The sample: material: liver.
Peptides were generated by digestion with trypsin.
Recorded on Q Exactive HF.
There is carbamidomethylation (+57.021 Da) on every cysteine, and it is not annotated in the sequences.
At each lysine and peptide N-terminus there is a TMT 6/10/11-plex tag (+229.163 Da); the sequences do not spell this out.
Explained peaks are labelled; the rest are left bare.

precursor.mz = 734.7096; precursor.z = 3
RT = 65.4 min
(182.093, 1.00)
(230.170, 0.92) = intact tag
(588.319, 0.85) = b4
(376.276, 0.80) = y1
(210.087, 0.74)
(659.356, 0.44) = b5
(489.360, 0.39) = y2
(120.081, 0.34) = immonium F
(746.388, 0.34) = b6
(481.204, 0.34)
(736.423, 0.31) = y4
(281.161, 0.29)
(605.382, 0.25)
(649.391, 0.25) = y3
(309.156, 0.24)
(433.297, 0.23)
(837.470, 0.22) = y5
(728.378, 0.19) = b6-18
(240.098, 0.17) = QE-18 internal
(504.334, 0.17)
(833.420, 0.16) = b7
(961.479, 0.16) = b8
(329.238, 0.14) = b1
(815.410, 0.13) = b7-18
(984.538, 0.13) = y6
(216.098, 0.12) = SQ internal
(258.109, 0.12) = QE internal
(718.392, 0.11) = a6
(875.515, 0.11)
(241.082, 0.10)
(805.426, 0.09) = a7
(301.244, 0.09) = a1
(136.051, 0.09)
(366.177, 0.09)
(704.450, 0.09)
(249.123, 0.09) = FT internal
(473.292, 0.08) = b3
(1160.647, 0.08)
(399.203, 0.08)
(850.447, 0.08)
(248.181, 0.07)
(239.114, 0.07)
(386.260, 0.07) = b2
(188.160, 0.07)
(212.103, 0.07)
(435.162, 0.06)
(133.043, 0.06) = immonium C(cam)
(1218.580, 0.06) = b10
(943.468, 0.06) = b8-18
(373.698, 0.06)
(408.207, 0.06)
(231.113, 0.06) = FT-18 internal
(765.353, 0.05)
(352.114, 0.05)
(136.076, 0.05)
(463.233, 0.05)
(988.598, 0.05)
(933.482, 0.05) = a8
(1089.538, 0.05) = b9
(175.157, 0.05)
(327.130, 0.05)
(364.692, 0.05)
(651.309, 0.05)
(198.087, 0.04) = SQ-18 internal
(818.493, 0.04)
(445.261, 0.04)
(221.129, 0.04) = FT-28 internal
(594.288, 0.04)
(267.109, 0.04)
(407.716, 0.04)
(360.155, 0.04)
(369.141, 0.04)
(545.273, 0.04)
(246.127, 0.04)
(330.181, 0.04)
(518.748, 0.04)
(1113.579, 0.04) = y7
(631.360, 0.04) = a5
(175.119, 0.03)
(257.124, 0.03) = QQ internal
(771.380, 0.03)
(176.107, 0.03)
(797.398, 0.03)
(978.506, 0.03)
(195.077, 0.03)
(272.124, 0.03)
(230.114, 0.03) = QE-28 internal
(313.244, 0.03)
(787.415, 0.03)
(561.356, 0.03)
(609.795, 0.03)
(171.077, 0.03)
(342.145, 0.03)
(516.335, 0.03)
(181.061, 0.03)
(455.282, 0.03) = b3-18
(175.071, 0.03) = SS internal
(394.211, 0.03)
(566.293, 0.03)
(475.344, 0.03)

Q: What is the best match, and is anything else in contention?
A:
#1 VGSDASSQQEFTSCLK (confidence 0.99)

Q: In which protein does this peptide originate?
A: Peroxisomal biogenesis factor 19 (Pex19, Q8VCI5), residues 115 to 130.

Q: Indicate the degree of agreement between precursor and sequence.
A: Calculated m/z: 734.7086; error: +1.4 ppm.